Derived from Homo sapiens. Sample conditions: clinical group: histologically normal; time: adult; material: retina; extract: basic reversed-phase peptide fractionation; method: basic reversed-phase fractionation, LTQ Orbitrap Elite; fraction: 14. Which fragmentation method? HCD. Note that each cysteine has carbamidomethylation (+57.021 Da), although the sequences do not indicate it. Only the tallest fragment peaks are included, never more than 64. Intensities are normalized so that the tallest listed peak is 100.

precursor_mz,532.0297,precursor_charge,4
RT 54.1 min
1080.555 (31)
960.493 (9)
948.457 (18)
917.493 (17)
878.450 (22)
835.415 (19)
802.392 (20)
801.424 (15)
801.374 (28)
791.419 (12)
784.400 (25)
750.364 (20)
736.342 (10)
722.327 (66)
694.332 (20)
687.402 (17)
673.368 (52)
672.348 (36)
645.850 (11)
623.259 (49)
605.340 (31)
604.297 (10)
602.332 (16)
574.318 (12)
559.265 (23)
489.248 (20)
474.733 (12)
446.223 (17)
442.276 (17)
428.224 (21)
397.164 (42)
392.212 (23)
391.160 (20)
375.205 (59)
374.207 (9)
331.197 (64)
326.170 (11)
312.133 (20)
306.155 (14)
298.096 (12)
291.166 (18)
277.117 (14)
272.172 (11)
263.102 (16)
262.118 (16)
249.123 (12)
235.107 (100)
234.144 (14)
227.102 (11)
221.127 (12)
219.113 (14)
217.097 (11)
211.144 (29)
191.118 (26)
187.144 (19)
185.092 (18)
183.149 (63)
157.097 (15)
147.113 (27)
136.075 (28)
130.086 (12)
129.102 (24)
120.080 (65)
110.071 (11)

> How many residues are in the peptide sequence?
Number of residues: 18.

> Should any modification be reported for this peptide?
Modifications to report: none.

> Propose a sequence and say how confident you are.
VCHPEVLPIYTELKDPSK - 99%

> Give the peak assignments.
* 722.33 = b6
* 331.20 = y3
* 623.26 = b5
* 397.16 = b3
* 1080.56 = y9
* 136.08 = imm. Y
* 147.11 = y1
* 129.10 = y1-H2O
* 312.13 = b5^2
* 694.33 = a6
* 835.42 = b7
* 917.49 = y8
* 446.22 = y4
* 687.40 = y6
* 157.10 = y3-H2O^2
* 234.14 = y2
* 130.09 = y1-NH3
* 574.32 = y5
* 645.85 = y11^2
* 326.17 = PEV internal
* 110.07 = imm. H
* 604.30 = PIYTE internal
* 374.21 = PIY internal

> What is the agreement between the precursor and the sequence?
That is an error of -1.3 ppm, since the calculated m/z is 532.0304.

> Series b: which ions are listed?
b3, b5, b6 and b7.

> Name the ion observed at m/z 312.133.
That peak, m/z 312.133, is b5^2: the first 5 residues (VCHPE), charge 2+.